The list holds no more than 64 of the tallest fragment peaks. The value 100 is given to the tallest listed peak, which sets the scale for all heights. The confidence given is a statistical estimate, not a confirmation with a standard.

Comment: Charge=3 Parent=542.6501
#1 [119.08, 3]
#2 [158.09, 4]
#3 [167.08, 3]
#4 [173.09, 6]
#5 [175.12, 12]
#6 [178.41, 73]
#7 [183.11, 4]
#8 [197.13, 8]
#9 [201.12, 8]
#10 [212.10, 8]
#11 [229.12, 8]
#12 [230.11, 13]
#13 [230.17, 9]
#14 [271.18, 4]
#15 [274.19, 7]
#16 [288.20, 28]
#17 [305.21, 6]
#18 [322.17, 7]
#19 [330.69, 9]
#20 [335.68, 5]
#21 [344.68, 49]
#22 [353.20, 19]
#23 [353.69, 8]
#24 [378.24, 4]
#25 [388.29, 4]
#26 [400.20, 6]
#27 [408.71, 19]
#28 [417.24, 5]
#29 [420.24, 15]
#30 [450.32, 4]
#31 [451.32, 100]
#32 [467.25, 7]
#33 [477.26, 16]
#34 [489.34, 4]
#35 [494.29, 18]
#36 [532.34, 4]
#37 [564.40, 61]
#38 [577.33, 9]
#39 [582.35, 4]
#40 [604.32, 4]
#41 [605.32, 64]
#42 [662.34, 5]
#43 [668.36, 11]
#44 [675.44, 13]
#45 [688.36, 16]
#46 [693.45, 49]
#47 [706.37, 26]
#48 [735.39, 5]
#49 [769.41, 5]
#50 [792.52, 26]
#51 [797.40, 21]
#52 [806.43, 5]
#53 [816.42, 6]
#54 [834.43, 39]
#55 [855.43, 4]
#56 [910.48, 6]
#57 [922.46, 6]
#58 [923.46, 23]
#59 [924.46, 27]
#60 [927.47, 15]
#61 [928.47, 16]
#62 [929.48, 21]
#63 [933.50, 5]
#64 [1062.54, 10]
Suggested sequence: [+304.2071]-DGQTQVEIK[+304.2071] (0.99)
Mods: a TMTpro tag on the N-terminus and a TMTpro tag on K9
Mass error: +0.2 ppm
Intensity explained: 50%
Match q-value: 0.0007
From protein: Stress-70 protein, mitochondrial (HSPA9, P38646)
Protein's organism: Homo sapiens
Observed mass: 1624.928 Da
Specificity: one end was not made by the enzyme
What each peak is:
- 451.32: y1
- 564.40: y2
- 693.45: y3
- 792.52: y4
- 420.24: b1
- 477.26: b2
- 605.32: b3
- 706.37: b4
- 834.43: b5
- 933.50: b6
- 1062.54: b7
- 675.44: y3-H2O
- 688.36: b4-H2O
- 816.42: b5-H2O
- 577.33: a3
- 806.43: a5
- 201.12: int. VE-CO
- 212.10: int. QT-H2O
- 229.12: int. VE
- 230.11: int. QT
- 305.21: tag ion

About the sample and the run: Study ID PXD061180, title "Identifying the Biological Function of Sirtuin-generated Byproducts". This one is from Homo sapiens. Proteolytic enzyme: trypsin. Instrument: Orbitrap Fusion Lumos; fragmentation: HCD.